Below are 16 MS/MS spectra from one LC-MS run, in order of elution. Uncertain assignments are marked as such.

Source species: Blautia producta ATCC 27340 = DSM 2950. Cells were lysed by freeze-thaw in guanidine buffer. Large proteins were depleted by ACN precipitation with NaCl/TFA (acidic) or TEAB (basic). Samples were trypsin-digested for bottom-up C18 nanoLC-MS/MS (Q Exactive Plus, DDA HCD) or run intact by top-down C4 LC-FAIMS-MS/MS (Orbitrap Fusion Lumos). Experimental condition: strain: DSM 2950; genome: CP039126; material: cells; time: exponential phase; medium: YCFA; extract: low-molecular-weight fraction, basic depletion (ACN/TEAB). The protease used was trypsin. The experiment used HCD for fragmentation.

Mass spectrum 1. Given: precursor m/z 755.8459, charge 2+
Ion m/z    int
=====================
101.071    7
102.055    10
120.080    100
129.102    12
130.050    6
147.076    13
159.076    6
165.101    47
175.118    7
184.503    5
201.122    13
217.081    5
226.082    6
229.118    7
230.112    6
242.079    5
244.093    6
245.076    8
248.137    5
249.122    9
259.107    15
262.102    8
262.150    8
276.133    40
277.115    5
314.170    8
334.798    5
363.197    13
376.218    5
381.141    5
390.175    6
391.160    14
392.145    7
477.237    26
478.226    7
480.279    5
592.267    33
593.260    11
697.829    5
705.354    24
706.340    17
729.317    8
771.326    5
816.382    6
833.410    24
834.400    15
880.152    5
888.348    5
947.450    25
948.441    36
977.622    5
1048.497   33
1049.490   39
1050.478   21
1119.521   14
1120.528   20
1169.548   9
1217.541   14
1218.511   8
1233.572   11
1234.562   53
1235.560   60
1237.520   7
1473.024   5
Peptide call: FQN[Deamidated]ATN[Deamidated]QLDNTSR (tentative, 45%) or FQN[Deamidated]ATNQLDNTSR at M+1 (speculative, 25%) or FQNATN[Deamidated]QLDNTSR at M+1 (speculative, 20%) or FQN[Deamidated]ATNQ[Deamidated]LDNTSR (speculative, 5%)
Protein: Large ribosomal subunit protein uL29 (rpmC, A0ABX6JFJ2)
Fragment annotation, assuming the first: 175.12 [y1], 262.15 [y2], 363.20 [y3], 477.24 [y4], 592.27 [y5], 705.35 [y6], 833.41 [y7], 948.44 [y8], 1049.49 [y9], 1120.53 [y10], 1235.56 [y11], 276.13 [b2], 391.16 [b3], 816.38 [y7-NH3], 1217.54 [y11-H2O], 1218.51 [y11-NH3], 259.11 [b2-NH3], 248.14 [a2], 201.12 [LD-CO internal], 217.08 [TN[Deamidated] internal], 229.12 [LD internal], 244.09 [QN[Deamidated] internal], 101.07 [imm(Q)], 120.08 [imm(F)]

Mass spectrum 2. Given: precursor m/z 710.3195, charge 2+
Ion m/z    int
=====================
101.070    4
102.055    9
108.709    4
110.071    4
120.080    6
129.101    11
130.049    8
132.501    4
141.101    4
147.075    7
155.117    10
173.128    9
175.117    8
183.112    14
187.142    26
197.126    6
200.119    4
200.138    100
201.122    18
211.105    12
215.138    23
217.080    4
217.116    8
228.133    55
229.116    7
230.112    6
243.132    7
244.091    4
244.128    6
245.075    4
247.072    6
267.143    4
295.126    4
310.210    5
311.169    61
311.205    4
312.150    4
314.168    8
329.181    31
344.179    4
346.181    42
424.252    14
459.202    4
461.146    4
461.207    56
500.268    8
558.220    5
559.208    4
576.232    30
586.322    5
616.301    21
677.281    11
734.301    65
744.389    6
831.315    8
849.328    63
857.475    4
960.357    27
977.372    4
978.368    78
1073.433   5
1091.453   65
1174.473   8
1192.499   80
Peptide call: NLTLEDGTN[Deamidated]DGNR (firm, 99%)
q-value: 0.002
Protein: WxL domain-containing protein (GXM18_15590, A0ABX6JDN2)
Residues whose order the peaks leave open: N1-L2, G11-N12
Fragment annotation: 175.12 [y1], 346.18 [y3], 461.21 [y4], 576.23 [y5], 677.28 [y6], 734.30 [y7], 849.33 [y8], 978.37 [y9], 1091.45 [y10], 1192.50 [y11], 228.13 [b2], 329.18 [b3], 558.22 [y5-H2O], 559.21 [y5-NH3], 831.32 [y8-H2O], 960.36 [y9-H2O], 1073.43 [y10-H2O], 211.11 [b2-NH3], 311.17 [b3-H2O], 312.15 [b3-NH3], 424.25 [b4-H2O], 200.14 [a2], 187.14 [LT-CO internal], 197.13 [LT-H2O internal], 215.14 [LT internal], 217.08 [TN[Deamidated] internal], 243.13 [LE internal], 245.08 [ED internal], 344.18 [TLE internal], 459.20 [TLED internal], 102.06 [imm(E)]

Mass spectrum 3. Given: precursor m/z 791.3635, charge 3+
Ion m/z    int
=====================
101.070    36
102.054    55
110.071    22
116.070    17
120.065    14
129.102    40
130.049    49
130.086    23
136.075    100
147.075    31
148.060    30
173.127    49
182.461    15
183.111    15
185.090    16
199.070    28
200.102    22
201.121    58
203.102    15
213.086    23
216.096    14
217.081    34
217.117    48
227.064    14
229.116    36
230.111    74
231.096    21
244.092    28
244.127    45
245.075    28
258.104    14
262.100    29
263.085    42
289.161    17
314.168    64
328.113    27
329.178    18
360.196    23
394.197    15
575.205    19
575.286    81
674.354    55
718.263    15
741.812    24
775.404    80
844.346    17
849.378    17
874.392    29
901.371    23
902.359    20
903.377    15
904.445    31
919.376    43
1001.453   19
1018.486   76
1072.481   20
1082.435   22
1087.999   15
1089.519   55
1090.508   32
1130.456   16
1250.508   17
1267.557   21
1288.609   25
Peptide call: ESEVM[Oxidation]QQAYAQANETVNTANR at M+2 (firm, 99%)
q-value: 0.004
Protein: ATPase (GXM18_01960, A0ABX6J2R2)
Residues whose order the peaks leave open: E1-S2, E3-A8, A10-Q11, N17-T18, N20-R21
Fragment annotation: 289.16 [y2], 360.20 [y3], 575.29 [y5], 674.35 [y6], 775.40 [y7], 904.45 [y8], 1018.49 [y9], 1089.52 [y10], 1288.61 [y12], 217.08 [b2], 919.38 [b8], 1082.44 [b9], 1001.45 [y9-NH3], 1072.48 [y10-NH3], 199.07 [b2-H2O], 328.11 [b3-H2O], 901.37 [b8-H2O], 902.36 [b8-NH3], 102.05 [a1], 173.13 [TV-CO internal], 183.11 [TV-H2O internal], 200.10 [QA internal], 201.12 [TV internal], 203.10 [ET-CO internal], 213.09 [ET-H2O internal], 216.10 [NT internal], 229.12 [EV internal], 231.10 [ET internal], 244.09 [NE internal], 101.07 [imm(Q)], 136.08 [imm(Y)]

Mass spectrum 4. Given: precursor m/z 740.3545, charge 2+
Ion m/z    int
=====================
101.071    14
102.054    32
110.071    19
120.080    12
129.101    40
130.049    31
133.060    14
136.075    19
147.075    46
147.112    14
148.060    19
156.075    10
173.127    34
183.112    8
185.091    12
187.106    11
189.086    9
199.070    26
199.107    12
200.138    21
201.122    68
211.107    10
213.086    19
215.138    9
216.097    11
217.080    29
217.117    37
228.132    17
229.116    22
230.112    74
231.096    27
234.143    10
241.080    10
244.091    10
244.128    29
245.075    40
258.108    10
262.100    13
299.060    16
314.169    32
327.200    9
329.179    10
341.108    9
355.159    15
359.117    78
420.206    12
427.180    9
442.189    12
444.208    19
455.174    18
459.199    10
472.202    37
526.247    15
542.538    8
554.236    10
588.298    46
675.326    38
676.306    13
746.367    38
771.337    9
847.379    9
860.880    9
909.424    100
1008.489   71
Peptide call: N[Deamidated]ENIVYASPAADSK (good, 85%) or NEN[Deamidated]IVYASPAADSK (speculative, 10%)
The fragments leave the site open.
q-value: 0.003
Protein: Type II toxin-antitoxin system HicB family antitoxin (GXM18_17700, A0ABX6JAL2)
Residues whose order the peaks leave open: N1-E2, P9-A10, A11-D12
Fragment annotation, assuming the first: 147.11 [y1], 234.14 [y2], 420.21 [y4], 588.30 [y6], 675.33 [y7], 746.37 [y8], 909.42 [y9], 1008.49 [y10], 245.08 [b2], 359.12 [b3], 472.20 [b4], 129.10 [y1-H2O], 217.12 [y2-NH3], 341.11 [b3-H2O], 455.17 [b4-NH3], 554.24 [b5-NH3], 217.08 [a2], 444.21 [a4], 185.09 [SP internal], 200.14 [NI-CO internal], 216.10 [EN-CO internal], 228.13 [NI internal], 244.09 [EN internal], 258.11 [AAD internal], 327.20 [NIV internal], 355.16 [PAAD internal], 442.19 [PAADS internal], 102.05 [imm(E)], 136.08 [imm(Y)]

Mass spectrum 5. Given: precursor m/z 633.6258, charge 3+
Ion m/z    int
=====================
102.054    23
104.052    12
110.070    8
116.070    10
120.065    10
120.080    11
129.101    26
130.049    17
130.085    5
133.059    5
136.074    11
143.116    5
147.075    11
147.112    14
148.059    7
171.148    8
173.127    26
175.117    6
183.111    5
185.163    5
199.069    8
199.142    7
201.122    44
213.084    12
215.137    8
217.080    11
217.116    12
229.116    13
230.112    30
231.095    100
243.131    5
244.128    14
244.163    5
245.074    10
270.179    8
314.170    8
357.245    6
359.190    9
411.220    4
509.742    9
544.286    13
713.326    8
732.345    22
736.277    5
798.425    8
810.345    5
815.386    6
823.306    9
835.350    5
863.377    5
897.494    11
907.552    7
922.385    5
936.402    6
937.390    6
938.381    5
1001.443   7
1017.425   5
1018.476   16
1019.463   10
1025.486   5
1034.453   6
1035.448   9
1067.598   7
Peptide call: KGGFPGMGM[Oxidation]PGNMNNLMK at M+2 (good, 85%)
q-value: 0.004
Protein: Nucleoid-associated protein GXM18_18080 (GXM18_18080, A0ABX6JAV8)
Residues whose order the peaks leave open: K1-G6, M7-G8, P10-M17
Fragment annotation: 147.11 [y1], 1018.48 [y9], 509.74 [y9++], 544.29 [b6], 732.35 [b8], 129.10 [y1-H2O], 130.09 [y1-NH3], 1001.44 [y9-NH3], 815.39 [b9-CH4SO], 104.05 [imm(M)], 120.08 [imm(F)]

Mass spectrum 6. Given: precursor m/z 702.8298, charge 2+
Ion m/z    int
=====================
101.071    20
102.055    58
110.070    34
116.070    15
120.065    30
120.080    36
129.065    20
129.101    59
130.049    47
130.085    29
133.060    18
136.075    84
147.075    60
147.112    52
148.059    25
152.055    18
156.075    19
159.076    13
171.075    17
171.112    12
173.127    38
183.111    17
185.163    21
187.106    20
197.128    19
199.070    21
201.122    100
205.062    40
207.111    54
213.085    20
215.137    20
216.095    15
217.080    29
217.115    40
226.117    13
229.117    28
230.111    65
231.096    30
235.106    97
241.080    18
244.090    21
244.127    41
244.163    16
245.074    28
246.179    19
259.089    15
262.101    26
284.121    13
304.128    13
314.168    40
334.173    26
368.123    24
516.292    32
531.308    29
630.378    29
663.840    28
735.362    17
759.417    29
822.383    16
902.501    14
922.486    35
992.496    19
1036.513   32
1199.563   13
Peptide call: M[Oxidation]GYNYEVGDIVK at M+1 (firm, 99%)
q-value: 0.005
Protein: DUF951 domain-containing protein (GXM18_25925, A0ABX6JEL1)
Residues whose order the peaks leave open: M1-G2, G8-I10
Fragment annotation: 147.11 [y1], 246.18 [y2], 531.31 [y5], 630.38 [y6], 759.42 [y7], 922.49 [y8], 1036.51 [y9], 205.06 [b2], 368.12 [b3], 129.10 [y1-H2O], 130.09 [y1-NH3], 304.13 [b3-CH4SO], 102.06 [imm(E)], 136.08 [imm(Y)]

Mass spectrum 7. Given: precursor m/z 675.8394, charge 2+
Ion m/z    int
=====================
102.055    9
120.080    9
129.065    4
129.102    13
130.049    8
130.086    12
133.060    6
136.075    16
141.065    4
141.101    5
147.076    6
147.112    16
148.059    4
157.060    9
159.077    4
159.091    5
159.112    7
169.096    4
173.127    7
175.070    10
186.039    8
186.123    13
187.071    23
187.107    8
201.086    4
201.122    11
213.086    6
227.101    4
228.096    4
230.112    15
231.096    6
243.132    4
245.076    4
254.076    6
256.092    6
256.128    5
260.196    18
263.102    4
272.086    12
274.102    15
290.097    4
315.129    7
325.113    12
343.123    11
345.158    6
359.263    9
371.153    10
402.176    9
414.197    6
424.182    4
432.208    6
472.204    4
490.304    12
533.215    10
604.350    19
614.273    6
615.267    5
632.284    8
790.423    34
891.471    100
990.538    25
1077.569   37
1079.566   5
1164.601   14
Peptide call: AN[Deamidated]SSVTWNMVLK (good, 95%)
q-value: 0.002
Protein: WxL domain-containing protein (GXM18_15590, A0ABX6JDN2)
Residues whose order the peaks leave open: A1-N2
Fragment annotation: 147.11 [y1], 260.20 [y2], 359.26 [y3], 490.30 [y4], 604.35 [y5], 790.42 [y6], 891.47 [y7], 990.54 [y8], 1077.57 [y9], 1164.60 [y10], 187.07 [b2], 274.10 [b3], 129.10 [y1-H2O], 130.09 [y1-NH3], 256.09 [b3-H2O], 343.12 [b4-H2O], 159.08 [a2], 147.08 [SS-CO internal], 157.06 [SS-H2O internal], 159.11 [SV-CO internal], 169.10 [SV-H2O internal], 173.13 [VT-CO internal], 175.07 [SS internal], 187.11 [SV internal], 201.12 [VT internal], 272.09 [N[Deamidated]SS-H2O internal], 290.10 [N[Deamidated]SS internal], 345.16 [NMV internal], 402.18 [TWN internal], 533.22 [TWNM internal], 159.09 [imm(W)]

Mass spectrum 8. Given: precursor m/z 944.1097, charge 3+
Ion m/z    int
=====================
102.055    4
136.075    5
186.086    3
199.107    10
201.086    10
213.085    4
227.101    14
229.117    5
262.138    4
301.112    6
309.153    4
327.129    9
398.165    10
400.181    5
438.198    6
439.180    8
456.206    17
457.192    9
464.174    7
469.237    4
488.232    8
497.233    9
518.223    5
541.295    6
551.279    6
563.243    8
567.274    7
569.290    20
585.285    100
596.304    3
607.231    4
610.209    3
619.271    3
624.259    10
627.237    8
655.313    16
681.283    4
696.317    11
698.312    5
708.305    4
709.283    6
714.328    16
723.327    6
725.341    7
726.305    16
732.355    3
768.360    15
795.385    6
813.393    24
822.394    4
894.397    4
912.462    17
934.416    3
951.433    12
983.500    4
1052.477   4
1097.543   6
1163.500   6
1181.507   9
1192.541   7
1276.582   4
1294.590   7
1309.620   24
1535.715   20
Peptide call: VN[Deamidated]GQYYPAGTEIPEPDNAVVEPPEDK at M+1 (good, 85%)
Protein: Phage protein (GXM18_17895, A0ABX6JED9)
Residues whose order the peaks leave open: V1-Q4, P7-A8, G9-E11, P13-E14, P15-D16, P23-E24, D25-K26
Fragment annotation: 262.14 [y2], 488.23 [y4], 585.29 [y5], 714.33 [y6], 813.39 [y7], 912.46 [y8], 983.50 [y9], 1097.54 [y10], 1309.62 [y12], 655.31 [y12++], 1535.72 [y14], 768.36 [y14++], 400.18 [b4], 563.24 [b5], 726.31 [b6], 894.40 [b8], 1181.51 [b11], 1294.59 [b12], 567.27 [y5-H2O], 696.32 [y6-H2O], 795.39 [y7-H2O], 709.28 [b6-NH3], 1163.50 [b11-H2O], 1276.58 [b12-H2O], 698.31 [a6], 186.09 [GQ internal], 199.11 [PE-CO internal], 213.09 [PD internal], 227.10 [PE internal], 229.12 [VE internal], 301.11 [N[Deamidated]GQ internal], 327.13 [YY internal], 398.17 [PDNA internal], 439.18 [PEPD internal], 456.21 [PAGTE internal], 464.17 [N[Deamidated]GQY internal], 497.23 [PDNAV internal], 569.29 [PAGTEI internal], 596.30 [PDNAVV internal], 624.26 [PEPDNA internal], 102.06 [imm(E)], 136.08 [imm(Y)]

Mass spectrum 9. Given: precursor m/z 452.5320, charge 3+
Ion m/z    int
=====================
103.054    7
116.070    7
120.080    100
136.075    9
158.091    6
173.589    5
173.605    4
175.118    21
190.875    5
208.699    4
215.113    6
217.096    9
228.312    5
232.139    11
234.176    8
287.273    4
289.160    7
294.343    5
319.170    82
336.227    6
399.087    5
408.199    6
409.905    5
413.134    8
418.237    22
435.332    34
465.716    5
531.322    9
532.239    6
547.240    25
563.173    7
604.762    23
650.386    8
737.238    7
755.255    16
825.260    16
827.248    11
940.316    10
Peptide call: FDYDFDLVSGR + a sodium ion in place of a proton (+21.982 Da) (site open) (good, 90%)
Protein: HPr family phosphocarrier protein (GXM18_20570, A0ABX6JC16)
Fragment annotation: 175.12 [y1], 232.14 [y2], 319.17 [y3], 418.24 [y4], 531.32 [y5], 408.20 [y7++], 465.72 [y8++], 547.24 [y9++], 604.76 [y10++], 825.26 [b6], 158.09 [y1-NH3], 215.11 [y2-NH3], 563.17 [YDFD[Cation:Na] internal], 120.08 [imm(F)], 136.08 [imm(Y)]

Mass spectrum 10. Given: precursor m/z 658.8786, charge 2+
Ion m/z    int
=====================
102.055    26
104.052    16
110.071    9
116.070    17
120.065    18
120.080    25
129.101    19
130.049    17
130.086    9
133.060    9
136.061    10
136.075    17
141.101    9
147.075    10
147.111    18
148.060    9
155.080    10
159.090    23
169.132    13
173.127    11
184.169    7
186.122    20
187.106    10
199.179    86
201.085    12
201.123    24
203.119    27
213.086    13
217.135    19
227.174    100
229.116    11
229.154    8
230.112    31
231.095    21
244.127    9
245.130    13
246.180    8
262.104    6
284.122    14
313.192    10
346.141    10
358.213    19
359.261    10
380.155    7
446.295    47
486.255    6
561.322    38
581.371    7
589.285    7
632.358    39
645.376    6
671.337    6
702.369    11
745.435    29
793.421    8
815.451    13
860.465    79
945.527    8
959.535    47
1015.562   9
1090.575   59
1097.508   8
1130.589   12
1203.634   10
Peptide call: ILMVDLAN[Deamidated]SLVK (firm, 99%)
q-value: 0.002
Protein: CooT family nickel-binding protein (GXM18_01105, A0ABX6J5T5)
Residues whose order the peaks leave open: none
Fragment annotation: 147.11 [y1], 246.18 [y2], 359.26 [y3], 446.30 [y4], 561.32 [y5], 632.36 [y6], 745.44 [y7], 860.47 [y8], 959.54 [y9], 1090.58 [y10], 227.17 [b2], 358.21 [b3], 129.10 [y1-H2O], 130.09 [y1-NH3], 229.15 [y2-NH3], 199.18 [a2], 173.13 [SL-CO internal], 201.12 [SL internal], 217.14 [LM-CO internal], 229.12 [DL internal], 245.13 [LM internal], 346.14 [MVD internal], 104.05 [imm(M)]

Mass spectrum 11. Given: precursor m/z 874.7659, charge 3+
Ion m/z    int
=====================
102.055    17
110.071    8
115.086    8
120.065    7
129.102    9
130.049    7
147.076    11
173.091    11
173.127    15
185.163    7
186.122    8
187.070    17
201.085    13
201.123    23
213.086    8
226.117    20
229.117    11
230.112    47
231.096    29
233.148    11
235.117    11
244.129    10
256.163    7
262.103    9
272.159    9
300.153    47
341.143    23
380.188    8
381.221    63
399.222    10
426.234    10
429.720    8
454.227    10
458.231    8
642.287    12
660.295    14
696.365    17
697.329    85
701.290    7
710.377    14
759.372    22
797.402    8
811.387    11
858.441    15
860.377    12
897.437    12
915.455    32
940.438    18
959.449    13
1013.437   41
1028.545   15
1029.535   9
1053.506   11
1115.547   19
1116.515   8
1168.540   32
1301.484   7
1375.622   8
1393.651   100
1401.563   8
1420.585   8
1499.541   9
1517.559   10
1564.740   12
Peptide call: AEPTM[Oxidation]GGSIVVGIPQDIEDSLDPHK at M+1 (good, 90%)
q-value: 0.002
Protein: ABC transporter substrate-binding protein (GXM18_26750, A0ABX6JJ88)
Residues whose order the peaks leave open: A1-E2, P3-I9, V11-G12, P14-Q15, S20-D22, P23-K25
Fragment annotation: 381.22 [y3], 696.37 [y6], 811.39 [y7], 940.44 [y8], 1053.51 [y9], 1168.54 [y10], 1393.65 [y12], 697.33 [y12++], 201.09 [b2], 860.38 [b9], 959.45 [b10], 1115.55 [b12], 129.10 [y1-H2O], 1375.62 [y12-H2O], 1029.54 [y20-H2O++], 173.09 [a2], 256.16 [VVG internal], 341.14 [PQD internal], 454.23 [IPQD internal], 102.06 [imm(E)], 110.07 [imm(H)]

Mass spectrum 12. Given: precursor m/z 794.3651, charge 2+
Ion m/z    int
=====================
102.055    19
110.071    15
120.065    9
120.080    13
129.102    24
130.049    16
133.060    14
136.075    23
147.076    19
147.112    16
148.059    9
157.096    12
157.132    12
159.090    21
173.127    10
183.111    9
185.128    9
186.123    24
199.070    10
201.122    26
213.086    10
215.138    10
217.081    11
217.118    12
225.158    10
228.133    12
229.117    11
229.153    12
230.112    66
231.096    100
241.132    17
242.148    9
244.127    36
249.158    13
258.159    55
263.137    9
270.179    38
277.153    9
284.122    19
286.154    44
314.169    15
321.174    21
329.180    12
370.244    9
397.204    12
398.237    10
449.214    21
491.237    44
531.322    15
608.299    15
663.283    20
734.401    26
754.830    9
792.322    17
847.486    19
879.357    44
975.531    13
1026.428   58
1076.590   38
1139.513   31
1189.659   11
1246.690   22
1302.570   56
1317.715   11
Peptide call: WVYLFSEGN[Deamidated]ANMR (firm, 98%)
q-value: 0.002
Protein: Pyruvate, phosphate dikinase (ppdK, A0ABX6JF43)
Residues whose order the peaks leave open: W1-V2, G8-N9, A10-R13
Fragment annotation: 491.24 [y4], 663.28 [y6], 792.32 [y7], 879.36 [y8], 1026.43 [y9], 1139.51 [y10], 1302.57 [y11], 286.15 [b2], 449.21 [b3], 258.16 [a2], 102.06 [imm(E)], 120.08 [imm(F)], 136.08 [imm(Y)], 159.09 [imm(W)]

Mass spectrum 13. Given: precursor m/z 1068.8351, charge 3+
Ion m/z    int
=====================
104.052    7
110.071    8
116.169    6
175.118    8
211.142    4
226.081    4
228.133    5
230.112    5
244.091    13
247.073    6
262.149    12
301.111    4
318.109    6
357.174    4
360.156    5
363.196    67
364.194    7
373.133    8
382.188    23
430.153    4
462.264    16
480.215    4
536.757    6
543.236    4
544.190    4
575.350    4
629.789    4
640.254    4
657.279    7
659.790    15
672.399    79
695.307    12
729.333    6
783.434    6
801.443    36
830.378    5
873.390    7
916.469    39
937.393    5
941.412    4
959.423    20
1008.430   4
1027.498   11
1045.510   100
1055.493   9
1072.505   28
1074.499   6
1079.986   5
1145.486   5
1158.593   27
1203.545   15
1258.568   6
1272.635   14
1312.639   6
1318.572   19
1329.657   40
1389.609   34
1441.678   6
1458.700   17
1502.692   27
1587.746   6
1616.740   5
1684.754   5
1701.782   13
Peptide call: MIHPSYTELMDAINEEGNIEDEPLVTSR at M+1 (firm, 99%)
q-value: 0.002
Protein: DNA-directed RNA polymerase subunit omega (rpoZ, A0ABX6J3U9)
Residues whose order the peaks leave open: M1-H3, P4-Y6
Fragment annotation: 175.12 [y1], 262.15 [y2], 363.20 [y3], 462.26 [y4], 575.35 [y5], 672.40 [y6], 801.44 [y7], 916.47 [y8], 1045.51 [y9], 1158.59 [y10], 1272.64 [y11], 1329.66 [y12], 1458.70 [y13], 1587.75 [y14], 1701.78 [y15], 382.19 [b3], 729.33 [b6], 830.38 [b7], 959.42 [b8], 480.22 [b8++], 1072.51 [b9], 536.76 [b9++], 1203.55 [b10], 1318.57 [b11], 659.79 [b11++], 1389.61 [b12], 695.31 [b12++], 1502.69 [b13], 1616.74 [b14], 873.39 [b15++], 1079.99 [b19++], 783.43 [y7-H2O], 1027.50 [y9-H2O], 1312.64 [y12-NH3], 1441.68 [y13-NH3], 1684.75 [y15-NH3], 941.41 [b8-H2O], 211.14 [PL internal], 226.08 [NE-H2O internal], 228.13 [IN internal], 244.09 [NE internal], 247.07 [MD internal], 301.11 [EGN internal], 318.11 [MDA internal], 357.17 [INE internal], 360.16 [LMD internal], 373.13 [NEE internal], 430.15 [NEEG internal], 104.05 [imm(M)], 110.07 [imm(H)]

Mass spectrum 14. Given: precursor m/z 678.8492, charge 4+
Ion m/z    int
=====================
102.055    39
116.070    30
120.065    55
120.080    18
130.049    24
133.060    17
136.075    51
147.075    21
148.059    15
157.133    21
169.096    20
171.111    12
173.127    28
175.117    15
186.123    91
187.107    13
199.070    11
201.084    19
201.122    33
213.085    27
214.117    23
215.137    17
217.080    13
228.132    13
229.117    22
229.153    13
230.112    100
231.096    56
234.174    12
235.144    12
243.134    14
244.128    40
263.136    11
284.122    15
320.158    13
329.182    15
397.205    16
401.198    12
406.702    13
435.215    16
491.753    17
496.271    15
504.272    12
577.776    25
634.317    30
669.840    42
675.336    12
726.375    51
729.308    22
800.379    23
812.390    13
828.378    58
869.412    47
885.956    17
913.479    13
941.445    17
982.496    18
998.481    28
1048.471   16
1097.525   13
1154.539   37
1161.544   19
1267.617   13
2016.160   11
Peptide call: IDRN[Deamidated]GDGVIGYVLAIGDIGHNDSIAR at M+1 (good, 90%)
Protein: Substrate-binding domain-containing protein (GXM18_24940, A0ABX6JE27)
Residues whose order the peaks leave open: I1-D2, R3-G7, N21-A25
Fragment annotation: 175.12 [y1], 675.34 [y6], 812.39 [y7], 406.70 [y7++], 869.41 [y8], 435.22 [y8++], 982.50 [y9], 491.75 [y9++], 1097.53 [y10], 1154.54 [y11], 577.78 [y11++], 1267.62 [y12], 634.32 [y12++], 669.84 [y13++], 726.38 [y14++], 885.96 [y17++], 229.12 [b2], 729.31 [b7], 828.38 [b8], 998.48 [b10], 1161.54 [b11], 201.12 [a2], 800.38 [a8], 320.16 [GYV internal], 136.08 [imm(Y)]

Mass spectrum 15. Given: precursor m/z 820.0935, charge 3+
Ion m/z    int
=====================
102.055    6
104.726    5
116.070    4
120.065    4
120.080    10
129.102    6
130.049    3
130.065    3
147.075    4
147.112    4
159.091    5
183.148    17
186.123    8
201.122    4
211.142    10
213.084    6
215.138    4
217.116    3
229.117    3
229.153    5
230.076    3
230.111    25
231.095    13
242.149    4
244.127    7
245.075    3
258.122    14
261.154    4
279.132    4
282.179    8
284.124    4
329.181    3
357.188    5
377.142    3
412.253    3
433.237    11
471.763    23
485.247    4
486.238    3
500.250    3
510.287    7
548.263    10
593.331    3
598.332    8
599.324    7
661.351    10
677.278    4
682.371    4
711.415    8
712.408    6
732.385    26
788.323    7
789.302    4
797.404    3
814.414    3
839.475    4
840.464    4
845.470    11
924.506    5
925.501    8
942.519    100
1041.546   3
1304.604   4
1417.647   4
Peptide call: WAVQLIQSN[Deamidated]FDNVPLALDTANK (tentative, 50%) or WAVQLIQSNFDN[Deamidated]VPLALDTANK (speculative, 20%) or WAVQLIQSNFDNVPLALDTANK at M+1 (speculative, 15%) or WAVQLIQ[Deamidated]SNFDNVPLALDTANK (speculative, 15%)
Protein: Dihydropteroate synthase (GXM18_01145, A0ABX6J5X4)
Fragment annotation, assuming the first: 147.11 [y1], 261.15 [y2], 433.24 [y4], 548.26 [y5], 661.35 [y6], 732.39 [y7], 845.47 [y8], 942.52 [y9], 471.76 [y9++], 258.12 [b2], 357.19 [b3], 485.25 [b4], 598.33 [b5], 711.42 [b6], 839.48 [b7], 1041.55 [b9], 129.10 [y1-H2O], 244.13 [y2-NH3], 924.51 [y9-H2O], 925.50 [y9-NH3], 814.41 [p-NH3+++], 183.15 [PL-CO internal], 201.12 [LD-CO internal], 211.14 [PL internal], 229.12 [LD internal], 230.08 [DN internal], 242.15 [QL internal], 282.18 [PLA internal], 329.18 [IQS internal], 377.14 [FDN internal], 412.25 [AVQL internal], 510.29 [PLALD internal], 120.08 [imm(F)], 159.09 [imm(W)]

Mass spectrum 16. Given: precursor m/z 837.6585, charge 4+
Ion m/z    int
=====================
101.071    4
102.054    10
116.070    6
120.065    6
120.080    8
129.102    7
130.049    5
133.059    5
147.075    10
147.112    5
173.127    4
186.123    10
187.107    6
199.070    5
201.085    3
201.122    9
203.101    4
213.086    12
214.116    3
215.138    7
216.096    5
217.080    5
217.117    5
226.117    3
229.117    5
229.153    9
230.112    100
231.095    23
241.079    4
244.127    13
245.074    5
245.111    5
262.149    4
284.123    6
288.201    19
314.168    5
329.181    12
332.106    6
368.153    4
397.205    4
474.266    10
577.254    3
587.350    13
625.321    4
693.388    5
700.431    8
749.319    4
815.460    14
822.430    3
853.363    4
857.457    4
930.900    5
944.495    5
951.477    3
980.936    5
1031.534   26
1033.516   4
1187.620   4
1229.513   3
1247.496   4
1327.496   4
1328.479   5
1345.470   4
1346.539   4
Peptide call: FTEQAGEM[Oxidation]TWAAEHVVGVAQGVSEDIIADLR at M+2 (good, 85%)
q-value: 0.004
Protein: NADH peroxidase (GXM18_15300, A0ABX6J9Q3)
Residues whose order the peaks leave open: F1-A5, G6-G17, V18-Q20, G21-V22, A28-D29, L30-R31
Fragment annotation: 288.20 [y2], 474.27 [y4], 587.35 [y5], 700.43 [y6], 815.46 [y7], 944.50 [y8], 1031.53 [y9], 1187.62 [y11], 577.25 [b5], 930.90 [b17++], 226.12 [GVS-H2O internal], 244.13 [GVS internal], 332.11 [SED internal], 101.07 [imm(Q)], 102.05 [imm(E)], 120.08 [imm(F)]